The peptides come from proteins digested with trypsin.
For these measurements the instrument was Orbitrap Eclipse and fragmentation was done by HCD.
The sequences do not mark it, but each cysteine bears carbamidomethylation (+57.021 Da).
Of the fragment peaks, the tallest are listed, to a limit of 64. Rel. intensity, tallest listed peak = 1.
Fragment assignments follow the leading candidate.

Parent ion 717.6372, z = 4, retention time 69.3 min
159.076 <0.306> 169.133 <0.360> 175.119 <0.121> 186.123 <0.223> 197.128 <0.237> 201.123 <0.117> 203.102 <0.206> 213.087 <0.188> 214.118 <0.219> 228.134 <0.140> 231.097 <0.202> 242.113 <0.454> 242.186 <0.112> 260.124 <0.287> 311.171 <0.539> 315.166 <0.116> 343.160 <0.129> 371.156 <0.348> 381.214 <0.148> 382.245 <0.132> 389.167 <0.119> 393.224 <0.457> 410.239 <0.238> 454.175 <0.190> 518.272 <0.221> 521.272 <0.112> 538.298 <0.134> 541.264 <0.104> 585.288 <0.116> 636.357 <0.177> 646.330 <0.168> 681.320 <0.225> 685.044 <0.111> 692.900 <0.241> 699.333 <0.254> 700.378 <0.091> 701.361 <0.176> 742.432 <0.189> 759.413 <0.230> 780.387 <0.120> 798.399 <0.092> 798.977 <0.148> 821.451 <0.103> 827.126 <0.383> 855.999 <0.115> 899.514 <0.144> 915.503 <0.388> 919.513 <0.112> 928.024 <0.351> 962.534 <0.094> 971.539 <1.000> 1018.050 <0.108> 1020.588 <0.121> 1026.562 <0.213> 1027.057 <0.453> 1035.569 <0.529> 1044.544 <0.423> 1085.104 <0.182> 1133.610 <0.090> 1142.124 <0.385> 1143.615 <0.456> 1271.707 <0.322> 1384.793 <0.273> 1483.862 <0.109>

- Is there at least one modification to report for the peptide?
  None to report.

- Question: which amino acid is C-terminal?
  Lysine, i.e. K.

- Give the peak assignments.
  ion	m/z
b2	159.076
int(PV-CO)	169.133
int(VN-CO)	186.123
int(PV)	197.128
int(TE-CO)	203.102
int(TE-H2O)	213.087
int(VN)	214.118
int(VQ)	228.134
int(TE)	231.097
b3-H2O	242.113
int(IK)	242.186
b3	260.124
int(PVN)	311.171
int(VQS)	315.166
b4-H2O	371.156
y3	381.214
b4	389.167
int(PVNV)	410.239
y4	518.272
int(PVNVQ)	538.298
b6	585.288
y11 2+	636.357
y5	646.330
b7-H2O	681.320
y12 2+	692.900
b7	699.333
y13 2+	742.432
y6	759.413
b8-H2O	780.387
b8	798.399
y14 2+	798.977
y23 3+	827.126
y15 2+	855.999
y16 2+	899.514
y8	915.503
y17-NH3 2+	919.513
y17 2+	928.024
y18-H2O 2+	962.534
y18 2+	971.539
y19-H2O 2+	1026.562
y19-NH3 2+	1027.057
y19 2+	1035.569
y9	1044.544
y20 2+	1085.104
y21-NH3 2+	1133.610
y21 2+	1142.124
y10	1143.615
y11	1271.707
y12	1384.793
y13	1483.862

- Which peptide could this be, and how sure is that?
  SATEPVNVQSGSNLVIKVEGVLQHFSK 0.99

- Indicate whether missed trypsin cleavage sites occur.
  The enzyme failed to cut after K17, giving a count of 1.

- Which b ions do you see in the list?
  b2, b3, b4, b6, b7 and b8.

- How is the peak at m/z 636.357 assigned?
  At m/z 636.357: y11 2+, corresponding to the last 11 residues (KVEGVLQHFSK), charge 2+.

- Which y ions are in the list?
  y3, y4, y5, y6, y8, y9, y10, y11, y12, y13, y14, y15, y16, y17, y18, y19, y20, y21 and y23.